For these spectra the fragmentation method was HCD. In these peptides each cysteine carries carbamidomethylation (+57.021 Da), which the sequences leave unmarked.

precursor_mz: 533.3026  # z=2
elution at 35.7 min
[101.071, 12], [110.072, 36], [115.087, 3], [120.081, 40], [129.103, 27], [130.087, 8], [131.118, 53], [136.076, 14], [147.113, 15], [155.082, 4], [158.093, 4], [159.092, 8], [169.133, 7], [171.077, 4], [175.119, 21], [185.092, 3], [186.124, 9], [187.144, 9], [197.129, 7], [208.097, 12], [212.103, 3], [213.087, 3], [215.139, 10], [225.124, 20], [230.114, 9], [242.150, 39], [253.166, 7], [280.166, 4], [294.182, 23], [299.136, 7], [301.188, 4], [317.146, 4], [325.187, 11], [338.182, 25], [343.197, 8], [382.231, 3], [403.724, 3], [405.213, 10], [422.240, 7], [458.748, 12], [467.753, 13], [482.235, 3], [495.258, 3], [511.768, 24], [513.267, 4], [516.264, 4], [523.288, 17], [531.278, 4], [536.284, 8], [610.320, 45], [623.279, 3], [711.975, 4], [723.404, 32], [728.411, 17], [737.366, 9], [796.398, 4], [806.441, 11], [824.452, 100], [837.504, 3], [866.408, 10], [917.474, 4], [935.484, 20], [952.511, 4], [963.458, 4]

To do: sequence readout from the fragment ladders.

With a charge of 2+, the precursor at m/z 533.3026 amounts to 1064.591 Da as a neutral molecule.

y ions read from the C-terminal end; the starting point is water plus a proton (19.018):
y1 147.113: +128.095 = K
y2 294.182: +147.069 = F
y3 422.240: +128.058 = Q
y4 523.288: +101.048 = T
y5 610.320: +87.032 = S
y6 723.404: +113.084 = L/I
y7 824.452: +101.048 = T
y8 952.511: +128.059 = Q
Delta mass, final y ion to intact peptide (MH+): 113.09 = L/I

Start at 1.007 (a proton) and follow the b series from the N-terminus:
b2 242.150: +241.143 = a gap that fits L/I + Q (order open)
b3 343.197: +101.047 = T

The peptide that matches is LQTLSTQFK, with a calculated mass of 1064.587 Da. Telling L from I takes more than these masses.

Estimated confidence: 0.99
Peaks accounted for: y_1+ +K = 147.113, y_2+ +F = 294.182, y_3+ +Q = 422.240, y_4+ +T = 523.288, y_5+ +S = 610.320, y_6+ +L = 723.404, y_7+ +T = 824.452, y_8+ +Q = 952.511, b_2+ +LQ = 242.150, b_3+ +T = 343.197, y_1-H2O+ = 129.103, y_1-NH3+ = 130.087, y_3-NH3+ = 405.213, y_7-H2O+ = 806.441, y_7-H2O++ = 403.724, y_8-NH3+ = 935.484, y_8-H2O++ = 467.753, b_2-NH3+ = 225.124, b_3-H2O+ = 325.187, int(TL-CO) = 187.144, int(TL-H2O) = 197.129, int(QT-H2O) = 212.103, int(TL) = 215.139, int(QT) = 230.114, int(STQ-H2O) = 299.136, int(STQ) = 317.146, immonium Q = 101.071, immonium F = 120.081